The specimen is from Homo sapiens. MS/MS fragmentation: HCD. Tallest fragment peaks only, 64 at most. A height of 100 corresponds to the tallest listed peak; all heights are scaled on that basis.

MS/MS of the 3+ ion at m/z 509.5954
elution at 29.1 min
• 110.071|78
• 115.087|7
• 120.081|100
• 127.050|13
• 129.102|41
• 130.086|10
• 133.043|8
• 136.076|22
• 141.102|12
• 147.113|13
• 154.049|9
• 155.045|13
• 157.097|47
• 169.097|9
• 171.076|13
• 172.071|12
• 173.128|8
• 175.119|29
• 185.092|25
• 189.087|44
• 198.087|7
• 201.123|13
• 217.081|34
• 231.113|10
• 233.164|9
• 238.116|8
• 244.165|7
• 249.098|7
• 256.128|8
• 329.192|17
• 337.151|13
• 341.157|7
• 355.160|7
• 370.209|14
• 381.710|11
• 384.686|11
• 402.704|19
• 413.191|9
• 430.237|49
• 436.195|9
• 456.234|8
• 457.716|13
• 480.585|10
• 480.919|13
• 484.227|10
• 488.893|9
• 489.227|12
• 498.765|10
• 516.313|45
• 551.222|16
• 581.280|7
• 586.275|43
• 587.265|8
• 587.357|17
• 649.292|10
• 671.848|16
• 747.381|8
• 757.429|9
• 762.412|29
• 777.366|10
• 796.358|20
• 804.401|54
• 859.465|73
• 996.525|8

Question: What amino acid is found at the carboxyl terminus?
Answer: R = arginine.

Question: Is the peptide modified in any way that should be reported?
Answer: None to report.

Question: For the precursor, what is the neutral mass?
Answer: 1525.764 Da, obtained as 3 × (m/z − 1.00728).

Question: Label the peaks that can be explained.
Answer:
m/z 175.12: y1+ +R
m/z 762.41: y6+
m/z 381.71: y6++
m/z 859.47: y7+ +P
m/z 430.24: y7++
m/z 996.53: y8+ +H
m/z 498.77: y8++
m/z 671.85: y11++ +AFQ
m/z 480.59: y12+++ +P
m/z 185.09: b2+ +SP
m/z 256.13: b3+ +A
m/z 238.12: b3-H2O+
m/z 157.10: a2+
m/z 413.19: int. FQH
m/z 484.23: int. AFQH
m/z 581.28: int. PAFQH
m/z 110.07: immonium H
m/z 120.08: immonium F
m/z 480.92: y12+++ isotope

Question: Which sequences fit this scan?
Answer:
* SPAFQHPPTEFIR (near certain, 99%)